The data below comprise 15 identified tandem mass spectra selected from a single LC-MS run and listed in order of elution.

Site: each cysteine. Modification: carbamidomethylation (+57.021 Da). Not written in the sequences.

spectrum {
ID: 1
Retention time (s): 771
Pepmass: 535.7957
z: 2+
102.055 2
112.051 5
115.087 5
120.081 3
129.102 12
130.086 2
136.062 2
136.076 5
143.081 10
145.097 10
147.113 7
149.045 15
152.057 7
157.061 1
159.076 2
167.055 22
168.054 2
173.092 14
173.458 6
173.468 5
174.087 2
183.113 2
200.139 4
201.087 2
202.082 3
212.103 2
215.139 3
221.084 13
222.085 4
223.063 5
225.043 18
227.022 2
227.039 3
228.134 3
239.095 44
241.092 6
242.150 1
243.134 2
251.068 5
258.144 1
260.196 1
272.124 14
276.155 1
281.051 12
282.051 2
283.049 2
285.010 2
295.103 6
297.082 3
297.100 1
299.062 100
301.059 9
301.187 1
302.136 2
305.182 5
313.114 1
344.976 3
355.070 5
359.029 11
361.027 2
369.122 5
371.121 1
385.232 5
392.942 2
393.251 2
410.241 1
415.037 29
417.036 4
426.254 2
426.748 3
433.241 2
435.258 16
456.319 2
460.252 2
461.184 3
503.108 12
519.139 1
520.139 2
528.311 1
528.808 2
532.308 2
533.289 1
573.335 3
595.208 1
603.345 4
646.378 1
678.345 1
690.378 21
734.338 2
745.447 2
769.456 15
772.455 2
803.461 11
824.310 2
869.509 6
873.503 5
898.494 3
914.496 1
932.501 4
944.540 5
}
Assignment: TAEPVLNAQK
Assignment confidence: 90%
Close rivals: none in contention
PTMs: none
Theoretical neutral mass: 1069.5768 Da
Mass error: +0.1 ppm
Precursor neutral mass: 1069.577 Da
Order not fixed by the main ion series: T1-A2, P4-V5, N7-Q9
Peak assignments:
102.055 → immonium E
129.102 → y1-18
130.086 → y1-17
145.097 → a2
147.113 → y1
173.092 → b2
258.144 → y2-17
302.136 → b3
385.232 → y7^2
460.252 → y4
573.335 → y5
769.456 → y7
898.494 → y8

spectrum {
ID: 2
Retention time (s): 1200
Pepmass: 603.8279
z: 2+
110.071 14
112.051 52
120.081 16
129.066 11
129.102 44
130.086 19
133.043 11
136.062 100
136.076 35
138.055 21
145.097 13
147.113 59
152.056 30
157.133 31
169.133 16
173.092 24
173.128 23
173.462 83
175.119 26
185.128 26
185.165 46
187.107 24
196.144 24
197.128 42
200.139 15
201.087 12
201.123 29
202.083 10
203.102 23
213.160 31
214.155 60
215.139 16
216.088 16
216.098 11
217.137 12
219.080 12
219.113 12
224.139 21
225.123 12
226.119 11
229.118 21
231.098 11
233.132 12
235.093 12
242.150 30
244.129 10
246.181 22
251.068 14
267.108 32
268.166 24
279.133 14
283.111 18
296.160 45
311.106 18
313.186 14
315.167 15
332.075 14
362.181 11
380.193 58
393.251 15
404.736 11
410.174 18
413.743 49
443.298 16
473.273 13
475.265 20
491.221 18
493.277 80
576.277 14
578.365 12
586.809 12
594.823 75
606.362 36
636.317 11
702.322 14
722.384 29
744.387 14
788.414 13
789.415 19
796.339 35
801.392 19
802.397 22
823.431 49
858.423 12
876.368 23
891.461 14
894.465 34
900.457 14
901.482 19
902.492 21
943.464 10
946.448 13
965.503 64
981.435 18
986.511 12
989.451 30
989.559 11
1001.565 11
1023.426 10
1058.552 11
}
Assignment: QLAATNSQFVK
Assignment confidence: 99%
Close rivals: none in contention
PTMs: none
Theoretical neutral mass: 1205.6404 Da
Mass error: +0.7 ppm
Precursor neutral mass: 1205.641 Da
Order not fixed by the main ion series: Q1-L2, N6-Q8
Peak assignments:
120.081 → immonium F
129.102 → y1-18
130.086 → y1-17
147.113 → y1
214.155 → a2
224.139 → b2-18
225.123 → b2-17
226.119 → AAT-18 internal
242.150 → b2
244.129 → AAT internal
246.181 → y2
296.160 → b3-17
313.186 → b3
393.251 → y3
594.823 → precursor-18^2
722.384 → y6
823.431 → y7
894.465 → y8
943.464 → b9-18
965.503 → y9

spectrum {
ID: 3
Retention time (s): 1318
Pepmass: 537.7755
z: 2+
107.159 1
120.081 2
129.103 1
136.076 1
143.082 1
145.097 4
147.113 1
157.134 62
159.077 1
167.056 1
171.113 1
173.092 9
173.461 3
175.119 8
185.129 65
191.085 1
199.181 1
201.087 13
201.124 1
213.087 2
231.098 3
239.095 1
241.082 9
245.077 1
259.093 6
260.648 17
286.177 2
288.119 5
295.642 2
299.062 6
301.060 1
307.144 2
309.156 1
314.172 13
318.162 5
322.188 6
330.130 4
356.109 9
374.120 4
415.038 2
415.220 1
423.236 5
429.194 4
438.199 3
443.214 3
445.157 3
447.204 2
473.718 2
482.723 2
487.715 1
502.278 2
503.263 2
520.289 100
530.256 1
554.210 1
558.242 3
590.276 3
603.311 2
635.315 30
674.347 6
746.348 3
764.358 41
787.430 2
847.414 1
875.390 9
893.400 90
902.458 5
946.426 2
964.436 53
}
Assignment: TADIAEEVAR
Assignment confidence: 90%
Close rivals: none in contention
PTMs: none
Theoretical neutral mass: 1073.5353 Da
Mass error: +1.1 ppm
Precursor neutral mass: 1073.536 Da
Order not fixed by the main ion series: T1-A2, E6-A9
Peak assignments:
145.097 → a2
173.092 → b2
175.119 → y1
288.119 → b3
603.311 → y5
674.347 → y6
787.430 → y7
902.458 → y8

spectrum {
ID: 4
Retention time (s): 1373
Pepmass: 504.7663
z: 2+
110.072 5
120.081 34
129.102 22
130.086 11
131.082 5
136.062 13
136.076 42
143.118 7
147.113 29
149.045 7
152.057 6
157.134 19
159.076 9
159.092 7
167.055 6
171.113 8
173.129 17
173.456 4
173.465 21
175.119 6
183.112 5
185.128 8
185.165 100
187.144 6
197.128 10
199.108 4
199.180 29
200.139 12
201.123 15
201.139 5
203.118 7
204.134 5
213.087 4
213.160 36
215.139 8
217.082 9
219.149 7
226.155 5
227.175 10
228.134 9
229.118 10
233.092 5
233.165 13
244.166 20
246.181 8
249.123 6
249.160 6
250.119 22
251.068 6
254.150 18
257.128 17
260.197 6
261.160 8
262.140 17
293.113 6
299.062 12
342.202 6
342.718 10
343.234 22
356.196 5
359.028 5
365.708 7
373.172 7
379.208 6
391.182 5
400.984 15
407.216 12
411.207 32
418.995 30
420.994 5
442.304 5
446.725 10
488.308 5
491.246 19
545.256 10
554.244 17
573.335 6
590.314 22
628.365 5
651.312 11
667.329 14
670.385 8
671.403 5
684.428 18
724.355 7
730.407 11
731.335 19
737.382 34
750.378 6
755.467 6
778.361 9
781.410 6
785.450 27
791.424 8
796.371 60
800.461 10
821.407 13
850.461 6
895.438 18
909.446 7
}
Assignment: IVELYEDK
Assignment confidence: 99%
Close rivals: none in contention
PTMs: none
Theoretical neutral mass: 1007.5175 Da
Mass error: +0.5 ppm
Precursor neutral mass: 1007.518 Da
Order not fixed by the main ion series: none
Peak assignments:
129.102 → y1-18
130.086 → y1-17
136.076 → immonium Y
147.113 → y1
185.165 → a2
213.160 → b2
262.140 → y2
342.202 → b3
373.172 → y3-18
391.182 → y3
554.244 → y4
667.329 → y5
778.361 → y6-18
796.371 → y6
895.438 → y7

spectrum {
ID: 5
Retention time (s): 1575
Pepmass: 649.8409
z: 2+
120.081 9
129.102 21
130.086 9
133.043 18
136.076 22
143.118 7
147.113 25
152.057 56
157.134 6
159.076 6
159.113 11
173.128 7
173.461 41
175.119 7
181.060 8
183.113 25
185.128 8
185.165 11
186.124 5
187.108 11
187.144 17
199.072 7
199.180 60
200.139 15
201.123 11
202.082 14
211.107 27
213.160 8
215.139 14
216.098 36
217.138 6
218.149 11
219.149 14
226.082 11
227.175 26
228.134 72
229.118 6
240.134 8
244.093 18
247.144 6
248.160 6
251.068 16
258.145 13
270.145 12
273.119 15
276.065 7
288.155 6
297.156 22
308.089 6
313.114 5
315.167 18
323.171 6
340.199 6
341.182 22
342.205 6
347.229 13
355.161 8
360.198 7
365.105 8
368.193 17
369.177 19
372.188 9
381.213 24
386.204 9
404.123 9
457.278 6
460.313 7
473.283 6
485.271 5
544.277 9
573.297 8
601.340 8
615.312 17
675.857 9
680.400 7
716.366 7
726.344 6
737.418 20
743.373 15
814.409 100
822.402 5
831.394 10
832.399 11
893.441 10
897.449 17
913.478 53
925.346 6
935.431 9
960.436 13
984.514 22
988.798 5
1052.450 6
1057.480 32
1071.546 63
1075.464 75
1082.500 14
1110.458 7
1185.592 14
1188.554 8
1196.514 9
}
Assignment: LNSAAAQVYYAK
Assignment confidence: 99%
Close rivals: none in contention
PTMs: none
Theoretical neutral mass: 1297.6667 Da
Mass error: +0.5 ppm
Precursor neutral mass: 1297.667 Da
Order not fixed by the main ion series: A5-V8
Peak assignments:
129.102 → y1-18
130.086 → y1-17
136.076 → immonium Y
147.113 → y1
200.139 → a2
201.123 → y2-17
211.107 → b2-17
218.149 → y2
228.134 → b2
273.119 → NSA internal
297.156 → b3-18
315.167 → b3
368.193 → b4-18
369.177 → b4-17
381.213 → y3
386.204 → b4
544.277 → y4
913.478 → y8
984.514 → y9
1071.546 → y10
1185.592 → y11
Probably co-isolated: NECCGGYISLK, 2+, precursor 650.79. Ions: b2 244.093, y3 347.229, b3 404.123, y4 460.313, y6 680.400, y7 737.418, y8 897.449, y9 1057.480

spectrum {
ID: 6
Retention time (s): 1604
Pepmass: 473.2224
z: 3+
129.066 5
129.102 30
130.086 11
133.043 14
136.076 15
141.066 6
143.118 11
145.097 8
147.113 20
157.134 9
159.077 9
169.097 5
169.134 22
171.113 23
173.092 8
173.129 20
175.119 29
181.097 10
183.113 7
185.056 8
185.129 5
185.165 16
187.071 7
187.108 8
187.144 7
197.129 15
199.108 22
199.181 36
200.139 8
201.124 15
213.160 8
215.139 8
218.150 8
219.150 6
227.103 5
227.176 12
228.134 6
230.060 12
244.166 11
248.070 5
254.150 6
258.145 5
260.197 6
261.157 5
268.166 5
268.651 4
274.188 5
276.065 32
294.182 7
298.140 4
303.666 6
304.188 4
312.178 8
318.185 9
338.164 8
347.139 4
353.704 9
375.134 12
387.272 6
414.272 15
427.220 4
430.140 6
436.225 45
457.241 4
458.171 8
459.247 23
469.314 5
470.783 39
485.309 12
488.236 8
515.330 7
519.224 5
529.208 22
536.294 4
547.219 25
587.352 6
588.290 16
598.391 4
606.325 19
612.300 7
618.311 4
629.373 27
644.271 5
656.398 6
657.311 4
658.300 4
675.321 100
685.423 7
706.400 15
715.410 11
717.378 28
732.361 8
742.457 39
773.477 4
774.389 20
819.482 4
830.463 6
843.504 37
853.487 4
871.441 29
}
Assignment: CDVTAPVSEFHR
Assignment confidence: 99%
Close rivals: none in contention
PTMs: only the fixed ones
Theoretical neutral mass: 1416.6456 Da
Mass error: -0.2 ppm
Precursor neutral mass: 1416.645 Da
Order not fixed by the main ion series: C1-D2, T4-A5
Peak assignments:
133.043 → a1
175.119 → y1
248.070 → a2
268.166 → APV internal
276.065 → b2
312.178 → y2
338.164 → y5^2
347.139 → a3
375.134 → b3
427.220 → y7-18^2
436.225 → y7^2
458.171 → b4-18
459.247 → y3
519.224 → a5
529.208 → b5-18
547.219 → b5
588.290 → y4
644.271 → b6
657.311 → y5-18
658.300 → y5-17
675.321 → y5
774.389 → y6
871.441 → y7

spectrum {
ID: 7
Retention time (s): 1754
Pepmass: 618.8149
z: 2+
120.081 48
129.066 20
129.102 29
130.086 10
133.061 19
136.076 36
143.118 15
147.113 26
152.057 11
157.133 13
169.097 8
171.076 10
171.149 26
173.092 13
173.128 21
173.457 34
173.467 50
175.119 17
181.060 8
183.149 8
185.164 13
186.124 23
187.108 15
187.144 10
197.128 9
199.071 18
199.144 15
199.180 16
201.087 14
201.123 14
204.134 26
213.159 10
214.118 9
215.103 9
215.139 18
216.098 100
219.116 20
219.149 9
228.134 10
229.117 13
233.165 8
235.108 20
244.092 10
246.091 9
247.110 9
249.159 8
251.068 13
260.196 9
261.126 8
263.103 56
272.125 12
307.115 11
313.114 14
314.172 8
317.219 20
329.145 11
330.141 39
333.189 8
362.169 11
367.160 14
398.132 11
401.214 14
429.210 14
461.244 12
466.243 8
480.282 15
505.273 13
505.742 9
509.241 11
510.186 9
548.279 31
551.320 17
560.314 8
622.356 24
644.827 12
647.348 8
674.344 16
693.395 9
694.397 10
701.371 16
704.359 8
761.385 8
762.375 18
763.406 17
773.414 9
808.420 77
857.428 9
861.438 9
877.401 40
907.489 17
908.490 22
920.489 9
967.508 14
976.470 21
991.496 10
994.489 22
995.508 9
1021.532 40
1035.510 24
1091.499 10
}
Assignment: TNNVDAAAYLGK
Assignment confidence: 99%
Close rivals: none in contention
PTMs: none
Theoretical neutral mass: 1235.6146 Da
Mass error: +0.5 ppm
Precursor neutral mass: 1235.615 Da
Order not fixed by the main ion series: T1-N2
Peak assignments:
129.102 → y1-18
130.086 → y1-17
136.076 → immonium Y
147.113 → y1
186.124 → y2-18
187.108 → y2-17
199.071 → b2-17
204.134 → y2
214.118 → AAA internal
216.098 → b2
313.114 → b3-17
317.219 → y3
329.145 → NVD internal
330.141 → b3
401.214 → a4
429.210 → b4
480.282 → y4
551.320 → y5
622.356 → y6
693.395 → y7
808.420 → y8
907.489 → y9
1021.532 → y10

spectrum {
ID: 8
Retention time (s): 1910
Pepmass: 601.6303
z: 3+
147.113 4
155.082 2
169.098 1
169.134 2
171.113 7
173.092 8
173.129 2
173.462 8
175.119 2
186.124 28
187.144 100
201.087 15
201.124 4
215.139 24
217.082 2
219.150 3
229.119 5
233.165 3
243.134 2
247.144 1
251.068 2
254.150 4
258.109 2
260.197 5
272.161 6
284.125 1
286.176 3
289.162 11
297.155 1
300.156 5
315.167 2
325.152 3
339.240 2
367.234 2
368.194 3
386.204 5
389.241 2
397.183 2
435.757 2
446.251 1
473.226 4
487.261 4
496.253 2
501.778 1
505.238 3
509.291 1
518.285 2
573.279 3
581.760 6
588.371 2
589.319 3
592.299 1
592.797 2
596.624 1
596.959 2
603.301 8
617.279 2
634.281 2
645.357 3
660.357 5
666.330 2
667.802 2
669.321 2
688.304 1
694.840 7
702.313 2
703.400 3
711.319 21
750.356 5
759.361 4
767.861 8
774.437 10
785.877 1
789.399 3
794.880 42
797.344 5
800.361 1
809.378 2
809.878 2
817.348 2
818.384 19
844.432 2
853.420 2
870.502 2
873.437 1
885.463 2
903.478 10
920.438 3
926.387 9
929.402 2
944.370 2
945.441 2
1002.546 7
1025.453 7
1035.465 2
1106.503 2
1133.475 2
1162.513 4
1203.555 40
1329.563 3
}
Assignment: TIAEGKPADMEAAEELK
Assignment confidence: 99%
Close rivals: none in contention
PTMs: none
Theoretical neutral mass: 1801.8768 Da
Mass error: -4.3 ppm
Precursor neutral mass: 1801.869 Da
Order not fixed by the main ion series: T1-I2
Peak assignments:
147.113 → y1
169.098 → PA internal
173.092 → AE-28 internal
186.124 → GK internal
187.144 → a2
201.087 → AE internal
215.139 → b2
243.134 → EL internal
258.109 → AEG internal
260.197 → y2
284.125 → PAD internal
286.176 → b3
297.155 → EGK-18 internal
315.167 → EGK internal
386.204 → AEGK internal
389.241 → y3
518.285 → y4
589.319 → y5
660.357 → y6
666.330 → y12^2
694.840 → y13^2
750.356 → y14-18^2
759.361 → y14^2
785.877 → y15-18^2
789.399 → y7
794.880 → y15^2
920.438 → y8
1035.465 → y9
1106.503 → y10
1203.555 → y11

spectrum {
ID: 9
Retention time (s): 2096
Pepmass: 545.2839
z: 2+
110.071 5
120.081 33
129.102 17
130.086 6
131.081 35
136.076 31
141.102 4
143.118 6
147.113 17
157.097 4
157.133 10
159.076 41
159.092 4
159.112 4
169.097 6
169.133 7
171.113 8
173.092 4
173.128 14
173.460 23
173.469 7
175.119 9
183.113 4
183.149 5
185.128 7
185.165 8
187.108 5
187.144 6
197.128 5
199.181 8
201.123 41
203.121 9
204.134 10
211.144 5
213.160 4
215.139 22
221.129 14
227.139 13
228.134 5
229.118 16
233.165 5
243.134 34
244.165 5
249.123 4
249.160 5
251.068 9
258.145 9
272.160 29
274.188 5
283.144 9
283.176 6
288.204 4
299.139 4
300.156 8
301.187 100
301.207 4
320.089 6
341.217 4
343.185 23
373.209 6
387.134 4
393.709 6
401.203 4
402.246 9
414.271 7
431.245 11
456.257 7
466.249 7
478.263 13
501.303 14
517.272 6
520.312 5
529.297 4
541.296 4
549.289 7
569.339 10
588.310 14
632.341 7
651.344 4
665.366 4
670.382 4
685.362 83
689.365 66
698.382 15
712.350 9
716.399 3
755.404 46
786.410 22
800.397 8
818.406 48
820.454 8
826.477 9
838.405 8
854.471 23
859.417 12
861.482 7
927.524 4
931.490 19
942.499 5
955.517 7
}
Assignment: SALEGMSLPGK
Assignment confidence: 99%
Close rivals: none in contention
PTMs: none
Theoretical neutral mass: 1088.5536 Da
Mass error: -0.3 ppm
Precursor neutral mass: 1088.553 Da
Order not fixed by the main ion series: S1-A2
Peak assignments:
129.102 → y1-18
130.086 → y1-17
131.081 → a2
147.113 → y1
159.076 → b2
187.108 → y2-17
204.134 → y2
244.165 → a3
272.160 → b3
283.176 → y3-18
300.156 → LEG internal
301.187 → y3
373.209 → a4
401.203 → b4
414.271 → y4
466.249 → y9^2
501.303 → y5
632.341 → y6
689.365 → y7
800.397 → y8-18
818.406 → y8
931.490 → y9

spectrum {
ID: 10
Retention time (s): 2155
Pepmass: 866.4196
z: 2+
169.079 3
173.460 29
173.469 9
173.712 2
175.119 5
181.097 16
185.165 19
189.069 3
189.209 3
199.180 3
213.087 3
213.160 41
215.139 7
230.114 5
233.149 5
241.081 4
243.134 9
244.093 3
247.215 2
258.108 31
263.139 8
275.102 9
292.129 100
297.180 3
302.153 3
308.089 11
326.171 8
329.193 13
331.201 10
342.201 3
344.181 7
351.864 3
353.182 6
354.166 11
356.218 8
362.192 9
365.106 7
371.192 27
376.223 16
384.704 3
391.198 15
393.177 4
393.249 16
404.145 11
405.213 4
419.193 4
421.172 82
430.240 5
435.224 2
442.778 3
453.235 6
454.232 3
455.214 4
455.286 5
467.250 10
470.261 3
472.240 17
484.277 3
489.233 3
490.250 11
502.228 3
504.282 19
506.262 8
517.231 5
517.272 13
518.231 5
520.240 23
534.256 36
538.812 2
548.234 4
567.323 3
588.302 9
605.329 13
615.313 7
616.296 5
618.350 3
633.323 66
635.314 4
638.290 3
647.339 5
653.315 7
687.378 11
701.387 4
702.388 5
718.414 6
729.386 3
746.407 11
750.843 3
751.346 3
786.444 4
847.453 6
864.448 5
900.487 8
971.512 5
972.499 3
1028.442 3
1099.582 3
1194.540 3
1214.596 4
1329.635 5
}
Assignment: MGLTDDQANVAVSTPGR
Assignment confidence: 90%
Close rivals: none in contention
PTMs: none
Theoretical neutral mass: 1730.8257 Da
Mass error: -0.6 ppm
Precursor neutral mass: 1730.825 Da
Order not fixed by the main ion series: M1-G2, Q7-A8, A11-V12, P15-G16
Peak assignments:
175.119 → y1
189.069 → b2
302.153 → b3
329.193 → y3
430.240 → y4
517.272 → y5
518.231 → b5
687.378 → y7
786.444 → y8
900.487 → y9
1028.442 → b10-17
1099.582 → y11
1214.596 → y12
1329.635 → y13

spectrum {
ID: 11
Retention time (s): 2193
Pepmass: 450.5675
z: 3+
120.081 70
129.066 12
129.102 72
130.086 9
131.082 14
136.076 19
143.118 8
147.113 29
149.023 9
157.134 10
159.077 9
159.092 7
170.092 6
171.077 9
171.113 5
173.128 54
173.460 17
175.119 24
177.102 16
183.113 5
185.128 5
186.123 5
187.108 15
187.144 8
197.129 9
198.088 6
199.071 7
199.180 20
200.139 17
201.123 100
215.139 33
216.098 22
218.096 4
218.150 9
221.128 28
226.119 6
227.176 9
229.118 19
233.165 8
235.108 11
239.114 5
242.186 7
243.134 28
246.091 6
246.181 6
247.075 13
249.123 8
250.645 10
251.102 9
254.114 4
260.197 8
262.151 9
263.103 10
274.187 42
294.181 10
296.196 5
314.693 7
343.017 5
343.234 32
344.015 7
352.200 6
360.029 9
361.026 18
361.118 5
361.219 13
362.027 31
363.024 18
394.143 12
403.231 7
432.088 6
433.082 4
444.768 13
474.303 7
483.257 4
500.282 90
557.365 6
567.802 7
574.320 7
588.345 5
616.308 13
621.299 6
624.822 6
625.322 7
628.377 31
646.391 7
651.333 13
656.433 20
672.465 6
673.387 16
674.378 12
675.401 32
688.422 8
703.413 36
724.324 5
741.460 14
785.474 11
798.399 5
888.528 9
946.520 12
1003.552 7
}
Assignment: TNMDFLKPEVR
Assignment confidence: 99%
Close rivals: none in contention
PTMs: none
Theoretical neutral mass: 1348.6809 Da
Mass error: -0.2 ppm
Precursor neutral mass: 1348.681 Da
Order not fixed by the main ion series: none
Peak assignments:
120.081 → immonium F
175.119 → y1
198.088 → b2-18
199.071 → b2-17
216.098 → b2
250.645 → y4^2
274.187 → y2
314.693 → y5^2
361.118 → NMD internal
394.143 → MDF internal
403.231 → y3
444.768 → y7^2
483.257 → y4-17
500.282 → y4
567.802 → y9^2
616.308 → y10-17^2
624.822 → y10^2
625.322 → y10^2 iso1
628.377 → y5
741.460 → y6
888.528 → y7
1003.552 → y8

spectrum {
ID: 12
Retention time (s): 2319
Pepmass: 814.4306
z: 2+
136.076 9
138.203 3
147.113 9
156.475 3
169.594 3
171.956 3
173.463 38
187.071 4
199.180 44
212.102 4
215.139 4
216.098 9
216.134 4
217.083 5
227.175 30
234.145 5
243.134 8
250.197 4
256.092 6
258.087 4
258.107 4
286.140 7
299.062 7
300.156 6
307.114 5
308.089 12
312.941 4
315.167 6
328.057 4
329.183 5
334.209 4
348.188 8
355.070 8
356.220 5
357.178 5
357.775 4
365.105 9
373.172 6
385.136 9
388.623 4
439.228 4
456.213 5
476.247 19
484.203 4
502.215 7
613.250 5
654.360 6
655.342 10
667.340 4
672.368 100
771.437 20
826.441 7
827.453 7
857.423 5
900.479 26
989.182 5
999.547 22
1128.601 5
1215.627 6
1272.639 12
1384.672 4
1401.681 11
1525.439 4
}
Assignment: LLEGSEVEVPVGANSK
Assignment confidence: 99%
Close rivals: none in contention
PTMs: none
Theoretical neutral mass: 1626.8465 Da
Mass error: +0.1 ppm
Precursor neutral mass: 1626.847 Da
Order not fixed by the main ion series: P10-V11, G12-A13
Peak assignments:
147.113 → y1
187.071 → EG internal
199.180 → a2
215.139 → LE-28 internal
216.134 → y2-18
217.083 → SE internal
227.175 → b2
234.145 → y2
243.134 → LE internal
300.156 → LEG internal
348.188 → y3
356.220 → b3
373.172 → GSEV internal
439.228 → PVGAN internal
476.247 → y5
654.360 → y7-18
655.342 → y7-17
672.368 → y7
771.437 → y8
857.423 → b8
900.479 → y9
999.547 → y10
1128.601 → y11
1215.627 → y12
1272.639 → y13
1384.672 → y14-17
1401.681 → y14

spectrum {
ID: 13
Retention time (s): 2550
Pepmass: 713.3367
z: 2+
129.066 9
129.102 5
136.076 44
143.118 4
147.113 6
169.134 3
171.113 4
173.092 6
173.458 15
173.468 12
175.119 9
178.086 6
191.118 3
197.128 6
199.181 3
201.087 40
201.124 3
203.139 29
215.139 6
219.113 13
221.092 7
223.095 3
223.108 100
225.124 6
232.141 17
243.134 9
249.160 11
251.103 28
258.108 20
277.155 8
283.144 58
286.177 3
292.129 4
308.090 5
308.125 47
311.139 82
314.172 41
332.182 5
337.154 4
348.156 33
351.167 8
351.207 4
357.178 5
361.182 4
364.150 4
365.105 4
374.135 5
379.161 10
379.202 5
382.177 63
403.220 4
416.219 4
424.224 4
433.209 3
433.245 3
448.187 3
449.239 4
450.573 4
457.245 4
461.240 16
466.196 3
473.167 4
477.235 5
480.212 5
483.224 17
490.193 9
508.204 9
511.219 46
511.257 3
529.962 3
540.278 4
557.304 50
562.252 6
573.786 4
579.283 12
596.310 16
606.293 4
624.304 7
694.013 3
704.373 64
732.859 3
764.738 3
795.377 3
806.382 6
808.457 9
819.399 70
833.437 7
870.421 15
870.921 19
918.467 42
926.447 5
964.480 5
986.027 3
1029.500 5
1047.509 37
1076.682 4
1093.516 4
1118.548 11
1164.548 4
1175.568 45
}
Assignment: SYGAEVDFPVEGR
Assignment confidence: 99%
Close rivals: none in contention
PTMs: none
Theoretical neutral mass: 1424.6572 Da
Mass error: +1.1 ppm
Precursor neutral mass: 1424.659 Da
Order not fixed by the main ion series: S1-Y2, P9-V10
Peak assignments:
129.066 → GA internal
136.076 → immonium Y
169.134 → PV-28 internal
173.092 → AE-28 internal
175.119 → y1
197.128 → PV internal
201.087 → AE internal
221.092 → YG internal
223.108 → a2
232.141 → y2
251.103 → b2
258.108 → GAE internal
292.129 → YGA internal
308.125 → b3
351.167 → a4
357.178 → GAEV internal
361.182 → y3
379.161 → b4
480.212 → a5
490.193 → b5-18
508.204 → b5
540.278 → y5-17
557.304 → y5
579.283 → y11-18^2
704.373 → y6
819.399 → y7
918.467 → y8
1029.500 → y9-18
1047.509 → y9
1118.548 → y10
1175.568 → y11

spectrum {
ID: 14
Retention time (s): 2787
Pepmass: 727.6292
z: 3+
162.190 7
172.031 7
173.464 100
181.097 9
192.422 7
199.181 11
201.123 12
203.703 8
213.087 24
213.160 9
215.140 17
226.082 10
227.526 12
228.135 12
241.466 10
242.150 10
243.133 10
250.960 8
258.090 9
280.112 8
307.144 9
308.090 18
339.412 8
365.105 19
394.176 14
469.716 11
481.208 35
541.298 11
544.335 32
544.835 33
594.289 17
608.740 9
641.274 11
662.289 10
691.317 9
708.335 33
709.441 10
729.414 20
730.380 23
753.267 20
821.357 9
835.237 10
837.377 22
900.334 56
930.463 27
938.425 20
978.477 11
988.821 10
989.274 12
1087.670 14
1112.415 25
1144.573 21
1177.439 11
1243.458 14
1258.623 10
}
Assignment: YCEHYFPDMTENLSSCK
Assignment confidence: 99%
Close rivals: none in contention
PTMs: only the fixed ones
Theoretical neutral mass: 2179.8649 Da
Mass error: +0.4 ppm
Precursor neutral mass: 2179.866 Da
Order not fixed by the main ion series: Y1-Y5, P7-D8, C16-K17
Peak assignments:
307.144 → y2
394.176 → y3
469.716 → y8^2
481.208 → y4
594.289 → y5
641.274 → y11^2
708.335 → y6
753.267 → b5
837.377 → y7
900.334 → b6
938.425 → y8
1112.415 → b8
1243.458 → b9

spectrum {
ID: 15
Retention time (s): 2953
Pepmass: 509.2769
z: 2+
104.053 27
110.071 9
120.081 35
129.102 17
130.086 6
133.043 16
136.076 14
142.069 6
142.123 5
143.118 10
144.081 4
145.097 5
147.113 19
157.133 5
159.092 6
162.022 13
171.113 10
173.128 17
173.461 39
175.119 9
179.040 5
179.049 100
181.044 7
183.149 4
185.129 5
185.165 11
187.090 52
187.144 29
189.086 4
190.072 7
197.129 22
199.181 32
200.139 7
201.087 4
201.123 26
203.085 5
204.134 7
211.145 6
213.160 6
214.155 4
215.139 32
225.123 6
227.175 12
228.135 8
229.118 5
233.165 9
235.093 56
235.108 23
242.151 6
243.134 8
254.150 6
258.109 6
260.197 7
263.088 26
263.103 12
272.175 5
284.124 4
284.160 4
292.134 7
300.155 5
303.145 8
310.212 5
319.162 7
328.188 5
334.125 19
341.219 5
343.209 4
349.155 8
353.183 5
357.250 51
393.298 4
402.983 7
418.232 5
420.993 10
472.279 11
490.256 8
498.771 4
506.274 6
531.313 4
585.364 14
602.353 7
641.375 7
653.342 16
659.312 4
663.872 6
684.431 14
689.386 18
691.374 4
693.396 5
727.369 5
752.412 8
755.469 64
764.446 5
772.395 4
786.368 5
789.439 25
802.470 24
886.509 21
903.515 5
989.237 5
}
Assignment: MMAVLDPIK
Assignment confidence: 99%
Close rivals: none in contention
PTMs: none
Theoretical neutral mass: 1016.5399 Da
Mass error: -0.6 ppm
Precursor neutral mass: 1016.539 Da
Order not fixed by the main ion series: none
Peak assignments:
104.053 → immonium M
129.102 → y1-18
130.086 → y1-17
147.113 → y1
235.093 → a2
260.197 → y2
263.088 → b2
328.188 → VLD internal
334.125 → b3
357.250 → y3
472.279 → y4
585.364 → y5
684.431 → y6
755.469 → y7
886.509 → y8

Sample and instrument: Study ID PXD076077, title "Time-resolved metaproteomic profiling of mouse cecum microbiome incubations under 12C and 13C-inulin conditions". Digest: trypsin. The instrument was Orbitrap Fusion, and the fragmentation method was HCD.